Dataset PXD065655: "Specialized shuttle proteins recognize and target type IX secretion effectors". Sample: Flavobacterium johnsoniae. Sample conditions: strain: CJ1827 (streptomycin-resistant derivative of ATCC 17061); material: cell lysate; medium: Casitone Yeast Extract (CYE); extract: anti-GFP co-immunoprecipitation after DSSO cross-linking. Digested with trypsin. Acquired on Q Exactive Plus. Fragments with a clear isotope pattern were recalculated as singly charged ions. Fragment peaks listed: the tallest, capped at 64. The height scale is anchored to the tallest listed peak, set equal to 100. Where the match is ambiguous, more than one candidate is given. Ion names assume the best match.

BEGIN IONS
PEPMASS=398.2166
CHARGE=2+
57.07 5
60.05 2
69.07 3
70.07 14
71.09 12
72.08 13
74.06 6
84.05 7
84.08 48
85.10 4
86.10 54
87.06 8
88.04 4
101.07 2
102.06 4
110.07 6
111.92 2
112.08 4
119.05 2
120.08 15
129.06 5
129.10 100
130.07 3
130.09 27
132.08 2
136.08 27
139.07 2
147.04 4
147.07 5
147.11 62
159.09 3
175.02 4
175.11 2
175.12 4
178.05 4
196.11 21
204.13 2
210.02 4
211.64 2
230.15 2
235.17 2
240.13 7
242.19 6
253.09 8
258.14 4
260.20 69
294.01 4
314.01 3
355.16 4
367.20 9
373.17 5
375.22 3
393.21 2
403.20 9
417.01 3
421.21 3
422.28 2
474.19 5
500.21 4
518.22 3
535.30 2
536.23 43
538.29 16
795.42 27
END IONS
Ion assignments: 147.11 is y1 +K, 260.20 is y2 +I, 538.29 is y4 +DY, 258.14 is b3 +SVA, 373.17 is b4 +D, 536.23 is b5 +Y, 129.10 is y1-18, 130.09 is y1-17, 242.19 is y2-18, 240.13 is b3-18, 355.16 is b4-18, 518.22 is b5-18, 60.05 is a1, 230.15 is a3, 795.42 is p, 72.08 is immonium V, 84.08 is immonium K-17, 86.10 is immonium L/I, 88.04 is immonium D, 136.08 is immonium Y
Proposed sequence: SVADYIK
Probability: 0.85
Alternative assignments: other, probability 0.15
Mods: none
Elemental formula: C36H58N8O12
Mass error: +1.5 ppm
Matched intensity: 70%
Bonds covered: 4 of 6
Protein match: Multidrug ABC transporter substrate-binding protein (BKM63_07600, A0A1J7BWK6)
Organism: Flavobacterium johnsoniae
Observed mass: 794.419 Da